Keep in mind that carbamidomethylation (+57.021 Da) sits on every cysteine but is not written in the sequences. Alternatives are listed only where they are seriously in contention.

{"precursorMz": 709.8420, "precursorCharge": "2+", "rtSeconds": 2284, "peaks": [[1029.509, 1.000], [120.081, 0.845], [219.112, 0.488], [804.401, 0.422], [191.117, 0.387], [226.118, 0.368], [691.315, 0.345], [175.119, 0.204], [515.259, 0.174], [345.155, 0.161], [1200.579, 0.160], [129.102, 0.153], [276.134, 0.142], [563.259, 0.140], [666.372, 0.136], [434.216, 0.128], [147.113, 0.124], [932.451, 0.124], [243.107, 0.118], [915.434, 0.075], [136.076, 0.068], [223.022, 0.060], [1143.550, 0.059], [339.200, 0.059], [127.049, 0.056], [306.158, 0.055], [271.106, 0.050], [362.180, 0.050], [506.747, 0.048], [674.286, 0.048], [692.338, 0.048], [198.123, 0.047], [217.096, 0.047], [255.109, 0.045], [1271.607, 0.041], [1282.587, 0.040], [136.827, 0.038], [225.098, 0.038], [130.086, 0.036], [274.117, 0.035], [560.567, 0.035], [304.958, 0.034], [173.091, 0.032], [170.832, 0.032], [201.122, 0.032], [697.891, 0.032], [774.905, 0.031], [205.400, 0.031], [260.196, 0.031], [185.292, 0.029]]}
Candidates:
* FAGNPQLQEQMR (99%)
Modified residues: none
Chemical formula: C60H95N19O19S
Theoretical neutral mass: 1417.6772 Da
Mass error: -5.5 ppm
Intensity explained: 78%
Bond coverage: 11 of 11
Organism: Mus musculus
Observed mass: 1417.669 Da
Cleavage: one end was not made by the enzyme
Residues whose order the peaks leave open: none
Assignments: 1029.509: y8, 120.081: imm. F, 219.112: b2, 804.401: y6, 191.117: a2, 226.118: int PQ, 691.315: y5, 175.119: y1, 515.259: y8 2+, 1200.579: y10, 276.134: b3, 563.259: y4, 434.216: y3, 932.451: y7, 243.107: int AGN, 915.434: y7-NH3, 1143.550: y9, 339.200: int PQL, 306.158: y2, 506.747: y8-NH3 2+, 674.286: y5-NH3, 198.123: int PQ-CO, 1271.607: y11

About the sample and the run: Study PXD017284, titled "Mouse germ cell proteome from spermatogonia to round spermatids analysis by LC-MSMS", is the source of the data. The material is from Mus musculus. Peptides were produced with trypsin as the protease. Spectra were acquired by HCD fragmentation; the instrument was Q Exactive HF.